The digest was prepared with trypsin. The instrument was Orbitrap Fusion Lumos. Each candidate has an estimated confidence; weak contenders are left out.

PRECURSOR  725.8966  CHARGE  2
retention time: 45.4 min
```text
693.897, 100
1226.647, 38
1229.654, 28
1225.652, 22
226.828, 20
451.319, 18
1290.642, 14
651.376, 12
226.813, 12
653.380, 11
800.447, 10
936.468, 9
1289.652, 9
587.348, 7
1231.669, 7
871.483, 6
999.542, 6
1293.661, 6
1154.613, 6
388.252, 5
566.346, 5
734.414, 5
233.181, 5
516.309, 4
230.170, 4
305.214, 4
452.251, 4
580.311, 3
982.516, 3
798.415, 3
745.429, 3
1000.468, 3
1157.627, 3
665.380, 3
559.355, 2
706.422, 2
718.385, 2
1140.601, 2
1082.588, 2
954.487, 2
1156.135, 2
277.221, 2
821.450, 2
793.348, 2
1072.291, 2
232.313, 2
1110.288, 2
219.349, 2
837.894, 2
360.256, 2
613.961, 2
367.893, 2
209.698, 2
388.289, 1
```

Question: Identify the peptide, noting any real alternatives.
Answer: (tmtpro)-M(ox)QAFSDK(tmtpro), 99%

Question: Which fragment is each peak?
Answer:
305.214,tag ion
451.319,y1
452.251,b1
516.309,b2-CH4SO
566.346,y2
580.311,b2
587.348,b3-CH4SO
653.380,y3
693.897,prec-CH4SO 2+
734.414,b4-CH4SO
798.415,b4
800.447,y4
821.450,b5-CH4SO
871.483,y5
936.468,b6-CH4SO
982.516,y6-NH3
999.542,y6
1000.468,b6

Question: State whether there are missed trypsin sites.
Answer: Zero missed sites.

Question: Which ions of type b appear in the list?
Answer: b1, b2, b4 and b6.

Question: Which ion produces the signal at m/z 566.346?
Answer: You are looking at y2 at m/z 566.346, which corresponds to the last 2 residues (DK), charge 1+.